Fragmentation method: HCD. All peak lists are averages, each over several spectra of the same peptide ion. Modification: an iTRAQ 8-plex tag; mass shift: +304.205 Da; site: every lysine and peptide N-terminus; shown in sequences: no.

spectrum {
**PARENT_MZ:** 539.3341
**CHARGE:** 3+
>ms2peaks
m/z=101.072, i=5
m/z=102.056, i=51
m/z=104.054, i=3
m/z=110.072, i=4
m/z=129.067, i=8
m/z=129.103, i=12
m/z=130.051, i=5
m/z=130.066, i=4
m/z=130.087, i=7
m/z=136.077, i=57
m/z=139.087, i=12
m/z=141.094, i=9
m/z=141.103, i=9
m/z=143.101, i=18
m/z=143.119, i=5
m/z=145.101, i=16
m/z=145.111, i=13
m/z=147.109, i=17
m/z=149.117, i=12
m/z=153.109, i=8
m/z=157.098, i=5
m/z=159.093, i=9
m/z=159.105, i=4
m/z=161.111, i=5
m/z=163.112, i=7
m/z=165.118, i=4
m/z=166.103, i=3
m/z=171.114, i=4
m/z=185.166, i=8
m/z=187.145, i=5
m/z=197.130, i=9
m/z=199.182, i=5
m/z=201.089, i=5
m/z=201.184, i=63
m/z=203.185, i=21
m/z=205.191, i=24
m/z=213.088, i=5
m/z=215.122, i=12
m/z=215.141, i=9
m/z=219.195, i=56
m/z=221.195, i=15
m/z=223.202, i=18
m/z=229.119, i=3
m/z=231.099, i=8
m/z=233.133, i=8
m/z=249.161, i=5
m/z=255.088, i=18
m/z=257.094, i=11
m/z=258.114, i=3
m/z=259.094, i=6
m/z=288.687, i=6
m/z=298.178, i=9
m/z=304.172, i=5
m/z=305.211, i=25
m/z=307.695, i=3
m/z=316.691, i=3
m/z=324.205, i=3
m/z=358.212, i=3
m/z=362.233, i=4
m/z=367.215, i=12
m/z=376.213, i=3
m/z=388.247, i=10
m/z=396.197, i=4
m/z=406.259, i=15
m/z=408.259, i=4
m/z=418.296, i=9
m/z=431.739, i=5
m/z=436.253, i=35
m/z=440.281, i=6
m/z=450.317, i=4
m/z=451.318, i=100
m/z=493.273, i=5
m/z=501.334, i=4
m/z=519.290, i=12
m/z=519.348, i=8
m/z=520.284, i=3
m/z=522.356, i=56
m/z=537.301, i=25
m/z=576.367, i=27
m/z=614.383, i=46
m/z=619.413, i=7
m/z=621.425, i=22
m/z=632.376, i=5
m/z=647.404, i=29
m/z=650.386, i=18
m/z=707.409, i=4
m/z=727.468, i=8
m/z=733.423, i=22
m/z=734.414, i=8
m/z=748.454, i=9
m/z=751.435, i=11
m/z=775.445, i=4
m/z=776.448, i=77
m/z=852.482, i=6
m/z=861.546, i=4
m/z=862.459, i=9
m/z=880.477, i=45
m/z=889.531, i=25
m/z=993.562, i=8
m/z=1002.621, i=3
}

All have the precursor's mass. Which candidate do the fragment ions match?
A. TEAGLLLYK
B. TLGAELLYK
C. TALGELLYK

B = TLGAELLYK. In terms of matched b and y ions, the counts are 8 for A, 11 for B and 9 for C.

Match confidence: 0.99
Peak assignments:
451.318	y1 +K
614.383	y2 +Y
307.695	y2 2+
727.468	y3 +L
406.259	b1 +T
519.348	b2 +L
576.367	b3 +G
647.404	b4 +A
776.448	b5 +E
889.531	b6 +L
1002.621	b7 +L
501.334	b2-H2O
619.413	a4
748.454	a5
861.546	a6
258.114	internal GAE
519.290	internal ELLY
102.056	Imm-E
136.077	Imm-Y
305.211	intact tag
520.284	internal ELLY 13C